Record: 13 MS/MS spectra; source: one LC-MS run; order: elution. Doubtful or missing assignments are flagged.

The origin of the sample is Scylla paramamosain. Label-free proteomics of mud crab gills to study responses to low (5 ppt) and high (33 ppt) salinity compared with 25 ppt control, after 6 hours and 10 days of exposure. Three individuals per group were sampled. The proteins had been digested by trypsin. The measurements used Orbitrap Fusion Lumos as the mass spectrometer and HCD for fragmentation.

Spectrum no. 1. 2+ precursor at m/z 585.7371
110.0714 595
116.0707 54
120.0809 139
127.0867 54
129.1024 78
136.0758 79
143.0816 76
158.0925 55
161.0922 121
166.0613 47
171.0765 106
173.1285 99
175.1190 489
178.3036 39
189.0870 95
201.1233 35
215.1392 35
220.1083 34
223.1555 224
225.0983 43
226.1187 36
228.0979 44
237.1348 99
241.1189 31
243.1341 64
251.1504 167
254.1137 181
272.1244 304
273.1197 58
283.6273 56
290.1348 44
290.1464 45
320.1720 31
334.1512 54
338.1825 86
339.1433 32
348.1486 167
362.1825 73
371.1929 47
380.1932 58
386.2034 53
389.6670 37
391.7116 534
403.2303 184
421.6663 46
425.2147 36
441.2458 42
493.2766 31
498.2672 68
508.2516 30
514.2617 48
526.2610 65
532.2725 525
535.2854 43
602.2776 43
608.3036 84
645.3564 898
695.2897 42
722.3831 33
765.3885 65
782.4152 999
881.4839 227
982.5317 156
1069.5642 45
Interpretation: no confident match
Measured neutral mass: 1169.460 Da

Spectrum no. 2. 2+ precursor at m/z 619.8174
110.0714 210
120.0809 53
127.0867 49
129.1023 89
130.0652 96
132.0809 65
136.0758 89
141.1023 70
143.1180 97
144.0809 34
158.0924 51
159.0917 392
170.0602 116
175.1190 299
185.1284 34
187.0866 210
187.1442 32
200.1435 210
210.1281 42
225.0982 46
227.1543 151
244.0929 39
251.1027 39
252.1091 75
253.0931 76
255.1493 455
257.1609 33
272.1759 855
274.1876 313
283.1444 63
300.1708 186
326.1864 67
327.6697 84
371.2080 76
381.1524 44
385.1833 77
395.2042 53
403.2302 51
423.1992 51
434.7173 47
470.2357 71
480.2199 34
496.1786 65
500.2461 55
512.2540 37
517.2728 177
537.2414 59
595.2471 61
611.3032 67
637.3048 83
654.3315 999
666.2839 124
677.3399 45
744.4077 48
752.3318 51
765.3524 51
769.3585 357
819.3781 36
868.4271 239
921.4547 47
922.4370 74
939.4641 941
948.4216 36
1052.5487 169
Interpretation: WIAVDHNEVR
Confidence: 0.99
Could also be: none
Modified residues: none; Error: -0.1 ppm; Explained intensity: 72%; Measured neutral mass: 1237.620 Da
Annotated peaks: y(5) (654.3315), y(8) (939.4641), a(2) (272.1759), W immonium (159.0917), y(6) (769.3585), y(2) (274.1876), y(1) (175.1190), y(7) (868.4271), H immonium (110.0714), b(2) (300.1708), y(4) (517.2728), y(9) (1052.5487), y(5)++ (327.6697), y(5)-NH3 (637.3048), y(6)++ (385.1833), b(3) (371.2080), internal-DH (253.0931), internal-HN (252.1091), y(8)-NH3 (922.4370), y(8)++ (470.2357), p-NH3++ (611.3032), internal-DHNE (496.1786), y(4)-NH3 (500.2461), internal-AVDH (423.1992), y(3) (403.2302), y(6)-NH3 (752.3318), y(1)-NH3 (158.0924), y(7)++ (434.7173), y(8)-H2O (921.4547), internal-DH-CO (225.0982), internal-HNE (381.1524), internal-NE (244.0929), b(7)-NH3 (819.3781), b(8)-NH3 (948.4216), internal-IA (185.1284), internal-HNEV (480.2199), y(2)-NH3 (257.1609)

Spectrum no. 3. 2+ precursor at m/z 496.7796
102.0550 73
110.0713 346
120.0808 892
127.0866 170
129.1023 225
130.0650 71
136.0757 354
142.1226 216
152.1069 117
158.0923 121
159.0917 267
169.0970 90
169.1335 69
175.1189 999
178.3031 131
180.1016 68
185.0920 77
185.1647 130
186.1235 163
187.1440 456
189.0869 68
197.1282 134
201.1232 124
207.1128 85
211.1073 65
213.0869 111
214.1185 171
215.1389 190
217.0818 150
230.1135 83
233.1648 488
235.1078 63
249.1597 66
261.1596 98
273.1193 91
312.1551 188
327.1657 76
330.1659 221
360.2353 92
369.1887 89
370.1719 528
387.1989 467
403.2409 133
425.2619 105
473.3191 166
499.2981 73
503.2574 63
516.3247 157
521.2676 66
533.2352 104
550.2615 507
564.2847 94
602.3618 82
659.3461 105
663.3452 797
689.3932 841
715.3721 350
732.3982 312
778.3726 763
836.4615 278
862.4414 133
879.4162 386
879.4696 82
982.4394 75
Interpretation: IFSEIGK[Carbamyl]R
Confidence: 0.80
Could also be: none
Measured neutral mass: 991.545 Da
Annotated peaks: y(1) (175.1189), F immonium (120.0808), a(2) (233.1648), y(6)-NH3 (715.3721), y(6) (732.3982), internal-SEI (330.1659), internal-SEI-H2O (312.1551), y(4) (516.3247), y(3) (403.2409), y(7)-NH3 (862.4414), y(1)-NH3 (158.0923), b(2) (261.1596), y(7) (879.4696), y(4)-NH3 (499.2981), E immonium (102.0550)

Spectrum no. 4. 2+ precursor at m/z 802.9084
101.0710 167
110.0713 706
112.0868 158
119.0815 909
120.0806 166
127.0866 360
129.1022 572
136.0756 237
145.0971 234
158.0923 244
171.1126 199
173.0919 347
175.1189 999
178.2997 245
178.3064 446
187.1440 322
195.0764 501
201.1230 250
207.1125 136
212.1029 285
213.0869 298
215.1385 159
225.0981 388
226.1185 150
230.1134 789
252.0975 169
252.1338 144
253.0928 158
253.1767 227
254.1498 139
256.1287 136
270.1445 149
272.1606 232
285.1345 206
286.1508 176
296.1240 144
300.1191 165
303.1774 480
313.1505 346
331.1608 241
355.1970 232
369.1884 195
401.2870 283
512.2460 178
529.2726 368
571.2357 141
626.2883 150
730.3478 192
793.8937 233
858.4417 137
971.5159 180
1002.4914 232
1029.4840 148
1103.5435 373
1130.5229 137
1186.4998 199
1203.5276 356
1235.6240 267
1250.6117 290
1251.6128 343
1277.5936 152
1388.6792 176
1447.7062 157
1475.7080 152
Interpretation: RPDYTPTEQDILR via the M+1 peak
Confidence: 0.99
Could also be: none
Modified residues: none; Explained intensity: 23%; Protein's organism: Scylla paramamosain; Measured neutral mass: 1603.802 Da (M+1 peak)
Annotated peaks: y(1) (175.1189), b(10) (1203.5276), y(3) (401.2870), y(10) (1235.6240), y(1)-NH3 (158.0923), Y immonium (136.0756), p-NH3++ (793.8937), b(10)-NH3 (1186.4998), b(3) (369.1884), b(6) (730.3478), y(8) (971.5159), Q immonium (101.0710), R-NH3 immonium (112.0868), y(12) (1447.7062), internal-PTEQD (571.2357)

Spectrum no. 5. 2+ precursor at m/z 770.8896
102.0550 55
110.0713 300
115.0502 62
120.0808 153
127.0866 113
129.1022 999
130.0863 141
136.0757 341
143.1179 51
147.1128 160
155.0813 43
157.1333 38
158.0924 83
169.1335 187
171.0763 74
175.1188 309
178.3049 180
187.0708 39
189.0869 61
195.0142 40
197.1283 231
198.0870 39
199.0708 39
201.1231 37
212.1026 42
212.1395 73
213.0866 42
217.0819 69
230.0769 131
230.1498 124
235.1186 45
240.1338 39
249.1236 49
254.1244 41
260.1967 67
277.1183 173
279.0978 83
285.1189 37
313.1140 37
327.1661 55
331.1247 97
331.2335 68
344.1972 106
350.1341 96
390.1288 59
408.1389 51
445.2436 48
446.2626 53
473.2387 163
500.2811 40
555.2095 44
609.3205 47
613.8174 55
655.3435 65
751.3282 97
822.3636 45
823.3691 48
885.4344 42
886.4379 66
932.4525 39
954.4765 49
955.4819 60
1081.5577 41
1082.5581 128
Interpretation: GGDTKPVFEYDAIK via the M+1 peak
Confidence: 0.99
Could also be: none
Modified residues: none; Explained intensity: 52%; Protein's organism: Scylla paramamosain; Measured neutral mass: 1539.765 Da (M+1 peak)
Annotated peaks: y(1)-H2O (129.1022), Y immonium (136.0757), internal-PVFE (473.2387), y(1) (147.1128), F immonium (120.0808), y(1)-NH3 (130.0863), b(3) (230.0769), y(9) 13C (1082.5581), internal-PVF (344.1972), internal-PVFEYD (751.3282), b(4) (331.1247), internal-YDA (350.1341), y(3) (331.2335), y(2) (260.1967), y(7) 13C (886.4379), b(7) (655.3435), b(2) (115.0502), internal-EYD-H2O (390.1288), E immonium (102.0550), y(4) (446.2626), internal-EYD (408.1389), y(5) (609.3205), internal-FEYD (555.2095), y(7) (885.4344), y(9) (1081.5577), b(4)-H2O (313.1140)

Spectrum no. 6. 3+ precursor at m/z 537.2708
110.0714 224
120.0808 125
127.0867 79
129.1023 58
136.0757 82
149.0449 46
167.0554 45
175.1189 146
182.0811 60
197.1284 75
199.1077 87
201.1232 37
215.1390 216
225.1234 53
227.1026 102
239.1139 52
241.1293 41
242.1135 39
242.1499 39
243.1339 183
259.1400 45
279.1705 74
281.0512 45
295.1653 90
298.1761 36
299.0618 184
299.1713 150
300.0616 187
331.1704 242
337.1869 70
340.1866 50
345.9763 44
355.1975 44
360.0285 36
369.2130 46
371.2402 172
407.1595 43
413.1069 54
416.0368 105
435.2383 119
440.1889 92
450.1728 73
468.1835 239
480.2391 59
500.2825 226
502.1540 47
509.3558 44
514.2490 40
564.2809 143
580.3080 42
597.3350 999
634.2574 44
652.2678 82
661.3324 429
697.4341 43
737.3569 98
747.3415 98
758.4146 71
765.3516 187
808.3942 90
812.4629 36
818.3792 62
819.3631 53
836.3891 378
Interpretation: NDTHPSLAIPELM[Oxidation]R
Confidence: 0.99
Could also be: none
Modified residues: oxidation on M13; Error: -1.5 ppm; Explained intensity: 61%; Measured neutral mass: 1608.791 Da
Annotated peaks: y(5)-CH4SO (597.3350), y(5) (661.3324), b(8) (836.3891), y(5)++ (331.1704), b(4) (468.1835), y(4)-CH4SO (500.2825), H immonium (110.0714), b(7) (765.3516), y(3)-CH4SO (371.2402), y(5)-CH4SO++ (299.1713), y(1) (175.1189), y(4) (564.2809), y(3) (435.2383), a(7) (737.3569), b(7)-H2O (747.3415), a(4) (440.1889), a(8) (808.3942), b(6) (652.2678), b(4)-H2O (450.1728), b(8)-H2O (818.3792), b(8)-NH3 (819.3631), internal-IPE (340.1866), internal-PSLA (369.2130), b(6)-H2O (634.2574), internal-PSL (298.1761)

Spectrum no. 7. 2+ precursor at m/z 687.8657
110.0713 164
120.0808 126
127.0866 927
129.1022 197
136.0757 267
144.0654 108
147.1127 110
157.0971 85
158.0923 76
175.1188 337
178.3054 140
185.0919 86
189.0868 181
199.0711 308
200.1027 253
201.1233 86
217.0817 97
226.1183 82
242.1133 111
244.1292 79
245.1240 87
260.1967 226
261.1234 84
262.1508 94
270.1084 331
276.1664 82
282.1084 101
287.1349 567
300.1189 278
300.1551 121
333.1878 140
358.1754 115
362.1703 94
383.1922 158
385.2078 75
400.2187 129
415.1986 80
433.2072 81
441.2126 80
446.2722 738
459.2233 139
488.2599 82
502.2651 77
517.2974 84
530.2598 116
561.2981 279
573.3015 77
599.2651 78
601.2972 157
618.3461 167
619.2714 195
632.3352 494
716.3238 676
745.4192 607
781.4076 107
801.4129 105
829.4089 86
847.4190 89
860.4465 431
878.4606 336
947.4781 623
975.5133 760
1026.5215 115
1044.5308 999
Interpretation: DK[Carbamyl]LPPYTAADLK
Confidence: 0.90
Could also be: none
Modified residues: carbamylation on K2; Error: -1.6 ppm; Explained intensity: 36%; Protein's organism: Scylla paramamosain; Measured neutral mass: 1373.717 Da
Annotated peaks: y(9) (975.5133), b(2) (287.1349), y(8)-H2O (860.4465), y(8) (878.4606), b(2)-NH3 (270.1084), Y immonium (136.0757), y(2) (260.1967), y(1)-H2O (129.1022), internal-PYTAAD (619.2714), y(6) (618.3461), b(3)-NH3 (383.1922), internal-PPYTAA (601.2972), internal-PPYT (459.2233), b(3) (400.2187), internal-ADL (300.1551), internal-PPYTA (530.2598), internal-PPY (358.1754), y(1) (147.1127), y(7) (781.4076), internal-PYT (362.1703), y(5) (517.2974), y(9)++ (488.2599), internal-TAA-H2O (226.1183), internal-PYTA (433.2072), internal-TAA (244.1292)

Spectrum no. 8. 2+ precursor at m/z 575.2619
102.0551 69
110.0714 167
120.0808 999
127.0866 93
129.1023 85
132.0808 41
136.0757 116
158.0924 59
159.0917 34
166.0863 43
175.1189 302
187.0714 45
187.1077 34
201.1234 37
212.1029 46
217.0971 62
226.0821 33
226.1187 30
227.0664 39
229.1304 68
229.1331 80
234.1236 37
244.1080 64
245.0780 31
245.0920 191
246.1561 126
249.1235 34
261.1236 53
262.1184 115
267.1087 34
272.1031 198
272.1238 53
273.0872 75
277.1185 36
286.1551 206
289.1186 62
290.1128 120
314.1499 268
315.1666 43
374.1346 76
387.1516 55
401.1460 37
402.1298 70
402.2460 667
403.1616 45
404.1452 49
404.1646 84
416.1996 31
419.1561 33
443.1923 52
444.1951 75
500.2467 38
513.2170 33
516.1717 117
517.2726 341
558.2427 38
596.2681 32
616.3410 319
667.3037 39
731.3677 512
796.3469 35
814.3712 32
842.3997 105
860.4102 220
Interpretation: [Formyl]-NFEDVDGVAR
Confidence: 0.70
Could also be: none
Measured neutral mass: 1148.509 Da
Annotated peaks: F immonium (120.0808), y(4) (402.2460), y(7) (731.3677), y(5) (517.2726), y(6) (616.3410), y(1) (175.1189), y(8) (860.4102), b(2)-H2O (272.1031), y(2) (246.1561), b(2) (290.1128), b(4)-H2O (516.1717), a(2) (262.1184), y(8)-H2O (842.3997), b(2)-NH3 (273.0872), b(3)-NH3 (402.1298), E immonium (102.0551), y(2)-NH3 (229.1304), y(1)-NH3 (158.0924), internal-DVDG (387.1516), internal-VDG (272.1238), internal-ED-H2O (227.0664), y(5)-NH3 (500.2467), b(3)-H2O (401.1460), internal-FE (277.1185), internal-FE-CO (249.1235), b(3) (419.1561), internal-ED (245.0780)

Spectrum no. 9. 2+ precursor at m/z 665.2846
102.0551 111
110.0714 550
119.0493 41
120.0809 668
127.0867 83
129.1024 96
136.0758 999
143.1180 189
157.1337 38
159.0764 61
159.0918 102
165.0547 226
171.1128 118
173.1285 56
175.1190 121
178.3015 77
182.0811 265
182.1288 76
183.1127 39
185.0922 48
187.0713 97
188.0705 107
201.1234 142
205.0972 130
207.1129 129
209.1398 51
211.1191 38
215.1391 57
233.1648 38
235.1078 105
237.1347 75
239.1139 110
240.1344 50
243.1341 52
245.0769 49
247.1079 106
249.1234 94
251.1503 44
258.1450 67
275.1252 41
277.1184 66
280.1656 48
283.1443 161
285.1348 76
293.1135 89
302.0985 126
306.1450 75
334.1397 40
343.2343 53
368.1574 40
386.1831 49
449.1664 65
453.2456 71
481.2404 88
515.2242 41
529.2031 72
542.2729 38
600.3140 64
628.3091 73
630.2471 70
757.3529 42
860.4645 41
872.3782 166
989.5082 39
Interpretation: LETHFEDFEY
Confidence: 0.85
Could also be: none
Modified residues: none; Error: -1.1 ppm; Explained intensity: 54%; Measured neutral mass: 1328.555 Da
Annotated peaks: Y immonium (136.0758), F immonium (120.0809), H immonium (110.0714), y(1) (182.0811), b(7) (872.3782), E immonium (102.0551), internal-TH (239.1139), internal-FE-CO (249.1234), y(2)-H2O (293.1135), b(4) (481.2404), internal-HF (285.1348), b(5) (628.3091), internal-HFED (529.2031), a(4) (453.2456), internal-FE (277.1184), a(5) (600.3140), a(2) (215.1391), b(2) (243.1341), internal-THF (386.1831), internal-ED (245.0769), b(6) (757.3529), internal-ETHF (515.2242), internal-ETH (368.1574), internal-TH-CO (211.1191)

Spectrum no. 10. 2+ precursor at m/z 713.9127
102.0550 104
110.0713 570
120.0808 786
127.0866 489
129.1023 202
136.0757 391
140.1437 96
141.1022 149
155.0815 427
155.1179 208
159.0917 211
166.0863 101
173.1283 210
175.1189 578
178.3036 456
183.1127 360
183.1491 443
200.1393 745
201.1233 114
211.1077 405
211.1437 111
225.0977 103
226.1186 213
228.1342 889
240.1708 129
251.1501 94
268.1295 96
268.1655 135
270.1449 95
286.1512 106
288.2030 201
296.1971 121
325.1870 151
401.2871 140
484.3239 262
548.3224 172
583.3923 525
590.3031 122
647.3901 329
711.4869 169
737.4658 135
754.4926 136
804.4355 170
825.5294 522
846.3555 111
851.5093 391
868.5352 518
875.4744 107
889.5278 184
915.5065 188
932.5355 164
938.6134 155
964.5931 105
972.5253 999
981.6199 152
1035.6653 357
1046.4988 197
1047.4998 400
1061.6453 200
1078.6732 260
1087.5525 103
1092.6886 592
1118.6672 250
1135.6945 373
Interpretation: NLGPINK[Carbamyl]VM[Oxidation]LLR
Confidence: 0.90
Could also be: none
Modified residues: carbamylation on K7 and oxidation on M9; Error: -1.2 ppm; Explained intensity: 36%; Protein's organism: Scylla paramamosain; Measured neutral mass: 1425.811 Da
Annotated peaks: b(2) (228.1342), a(2) (200.1393), y(1) (175.1189), y(5)-CH4SO (583.3923), y(7)-CH4SO (868.5352), b(2)-NH3 (211.1077), y(10)-CH4SO (1135.6945), y(5) (647.3901), y(4)-CH4SO (484.3239), y(9)-CH4SO (1078.6732), y(2) (288.2030), y(7)-NH3 (915.5065), y(4) (548.3224), y(7) (932.5355), y(8)-CH4SO (981.6199), internal-PIN (325.1870), y(3) (401.2871), y(6)-CH4SO (754.4926), internal-LGP (268.1655), b(3)-NH3 (268.1295)

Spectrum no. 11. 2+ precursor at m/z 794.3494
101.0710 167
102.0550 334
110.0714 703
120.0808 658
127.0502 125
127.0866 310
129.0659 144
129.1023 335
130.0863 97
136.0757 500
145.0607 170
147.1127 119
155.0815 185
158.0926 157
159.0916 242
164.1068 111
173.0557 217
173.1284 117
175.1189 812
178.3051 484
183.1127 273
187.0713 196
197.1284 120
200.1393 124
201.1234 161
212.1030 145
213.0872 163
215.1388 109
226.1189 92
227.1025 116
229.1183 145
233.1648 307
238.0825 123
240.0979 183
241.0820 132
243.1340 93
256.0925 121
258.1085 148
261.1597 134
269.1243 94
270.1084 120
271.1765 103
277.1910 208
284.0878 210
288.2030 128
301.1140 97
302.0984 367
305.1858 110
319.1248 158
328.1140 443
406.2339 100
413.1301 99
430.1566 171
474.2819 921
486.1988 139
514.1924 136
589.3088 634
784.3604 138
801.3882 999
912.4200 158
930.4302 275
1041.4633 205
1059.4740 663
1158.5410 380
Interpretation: N[Deamidated]GEQVEEPDDWLR
Confidence: 0.98
Could also be: none
Modified residues: deamidation on N1; Error: -0.4 ppm; Explained intensity: 58%; Protein's organism: Scylla paramamosain; Measured neutral mass: 1586.684 Da
Annotated peaks: y(6) (801.3882), y(3) (474.2819), y(1) (175.1189), y(8) (1059.4740), y(4) (589.3088), internal-PDD (328.1140), y(9) (1158.5410), b(3) (302.0984), E immonium (102.0550), y(7) (930.4302), W immonium (159.0916), b(2) (173.0557), b(3)-H2O (284.0878), y(8)-H2O (1041.4633), internal-GE (187.0713), internal-EQ-H2O (240.0979), b(4) (430.1566), a(2) (145.0607), Q immonium (101.0710), internal-PD (213.0872), internal-VE-CO (201.1234), y(7)-H2O (912.4200), y(1)-NH3 (158.0926), internal-EQ (258.1085), internal-VE (229.1183), y(6)-NH3 (784.3604), internal-PDDW (514.1924), y(2) (288.2030), internal-EP (227.1025), y(2)-NH3 (271.1765), b(4)-NH3 (413.1301)

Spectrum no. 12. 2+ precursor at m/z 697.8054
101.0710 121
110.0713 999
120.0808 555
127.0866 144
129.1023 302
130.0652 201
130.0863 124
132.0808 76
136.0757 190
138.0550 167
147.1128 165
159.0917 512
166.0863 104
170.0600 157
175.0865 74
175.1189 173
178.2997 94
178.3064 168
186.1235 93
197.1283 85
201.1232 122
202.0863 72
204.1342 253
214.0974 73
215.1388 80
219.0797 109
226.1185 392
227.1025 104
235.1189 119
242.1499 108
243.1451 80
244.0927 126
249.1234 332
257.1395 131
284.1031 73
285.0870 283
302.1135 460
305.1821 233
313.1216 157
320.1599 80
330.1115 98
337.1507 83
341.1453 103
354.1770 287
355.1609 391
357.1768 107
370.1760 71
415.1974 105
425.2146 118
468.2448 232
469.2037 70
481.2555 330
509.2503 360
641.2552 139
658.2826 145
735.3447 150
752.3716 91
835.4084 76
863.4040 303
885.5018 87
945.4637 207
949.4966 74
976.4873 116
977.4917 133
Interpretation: WDIQDPQQAM[Oxidation]F
Confidence: 0.80
Could also be: none
Measured neutral mass: 1393.596 Da
Annotated peaks: F immonium (120.0808), W immonium (159.0917), b(2) (302.1135), y(2)-CH4SO (249.1234), y(2) (313.1216), b(5) (658.2826), b(5)-NH3 (641.2552), Q immonium (101.0710), b(3) (415.1974), y(1) (166.0863), y(3)-CH4SO (320.1599), b(2)-H2O (284.1031)

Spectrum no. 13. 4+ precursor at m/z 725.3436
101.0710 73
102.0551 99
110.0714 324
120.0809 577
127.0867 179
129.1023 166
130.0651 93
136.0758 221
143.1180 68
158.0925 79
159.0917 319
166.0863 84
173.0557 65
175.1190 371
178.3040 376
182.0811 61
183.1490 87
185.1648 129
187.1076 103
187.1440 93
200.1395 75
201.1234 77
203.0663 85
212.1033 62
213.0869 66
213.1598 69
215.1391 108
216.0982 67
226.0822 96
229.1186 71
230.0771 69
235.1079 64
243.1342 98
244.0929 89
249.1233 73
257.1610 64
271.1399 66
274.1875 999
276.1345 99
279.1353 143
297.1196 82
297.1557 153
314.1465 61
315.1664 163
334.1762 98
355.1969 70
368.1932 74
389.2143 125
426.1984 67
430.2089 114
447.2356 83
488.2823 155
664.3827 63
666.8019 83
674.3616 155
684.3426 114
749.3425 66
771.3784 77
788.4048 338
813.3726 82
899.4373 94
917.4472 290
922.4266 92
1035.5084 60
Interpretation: GN[Deamidated]GLTLM[Oxidation]HVHDGTFQENIENWVDVR
Confidence: 0.90
Could also be: none
Modified residues: deamidation on N2 and oxidation on M7; Error: +1.7 ppm; Explained intensity: 60%; Protein's organism: Scylla paramamosain; Measured neutral mass: 2897.345 Da
Annotated peaks: y(2) (274.1875), F immonium (120.0809), y(1) (175.1190), y(6) (788.4048), H immonium (110.0714), W immonium (159.0917), y(7) (917.4472), y(4) (488.2823), y(5) (674.3616), y(3) (389.2143), internal-LT (215.1391), E immonium (102.0551), internal-FQ (276.1345), internal-IE (243.1342), internal-EN-H2O (226.0822), y(7)-H2O (899.4373), internal-LT-CO (187.1440), internal-EN (244.0929), b(13)-H2O++ (666.8019), b(15)++ (813.3726), y(1)-NH3 (158.0925), y(6)-NH3 (771.3784), Q immonium (101.0710), internal-TF (249.1233), b(3) (230.0771), internal-EN-CO (216.0982), b(5)-H2O (426.1984), b(14)++ (749.3425), b(2) (173.0557), y(2)-NH3 (257.1610)